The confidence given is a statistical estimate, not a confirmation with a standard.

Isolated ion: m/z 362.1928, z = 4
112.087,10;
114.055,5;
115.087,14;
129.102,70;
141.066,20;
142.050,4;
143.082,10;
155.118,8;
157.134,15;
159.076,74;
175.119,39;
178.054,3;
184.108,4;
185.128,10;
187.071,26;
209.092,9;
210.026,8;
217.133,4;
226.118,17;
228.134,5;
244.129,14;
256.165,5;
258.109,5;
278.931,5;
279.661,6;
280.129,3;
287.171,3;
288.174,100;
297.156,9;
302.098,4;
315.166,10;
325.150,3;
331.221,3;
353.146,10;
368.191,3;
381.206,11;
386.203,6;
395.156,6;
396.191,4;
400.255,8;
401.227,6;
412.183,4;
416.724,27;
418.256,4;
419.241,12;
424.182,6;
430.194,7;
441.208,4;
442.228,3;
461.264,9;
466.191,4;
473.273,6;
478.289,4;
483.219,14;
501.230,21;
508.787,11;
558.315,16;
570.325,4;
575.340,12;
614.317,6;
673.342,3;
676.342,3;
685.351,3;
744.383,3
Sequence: DADKALAADPFRR
How sure: 0.99
Modified residues: none
Error: -0.1 ppm
Bonds covered: 10 of 12
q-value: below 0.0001
Organism: Leishmania tarentolae
Precursor neutral mass: 1444.742 Da
Peaks accounted for:
imm. R-NH3	112.09
internal-AA-CO	115.09
internal-AA	143.08
internal-AL-CO	157.13
a2	159.08
y1	175.12
internal-AL	185.13
b2	187.07
internal-DK	244.13
internal-ALA	256.17
internal-AAD	258.11
y4-NH3++	279.66
y4++	288.17
b3	302.10
internal-ADK	315.17
y2	331.22
y6++	381.21
internal-ADKA	386.20
internal-PFR	401.23
b4-H2O	412.18
y7++	416.72
b4	430.19
y3-NH3	461.26
y3	478.29
b5-H2O	483.22
b5	501.23
y9++	508.79
y4-NH3	558.32
y4	575.34
b6	614.32
y5-NH3	673.34
b7	685.35
y6-NH3	744.38

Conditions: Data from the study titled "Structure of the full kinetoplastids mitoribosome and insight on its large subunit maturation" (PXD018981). The study's record names Leishmania tarentolae and Trypanosoma cruzi cruzi. Cryo-EM study of mitoribosomes purified from the kinetoplastid parasites Leishmania tarentolae and Trypanosoma cruzi. Proteomics of the purified mitoribosome samples identifies their protein composition. The two species are analysed separately, without a treatment comparison. Digestion enzyme: trypsin. Spectra were recorded on Q Exactive using HCD fragmentation.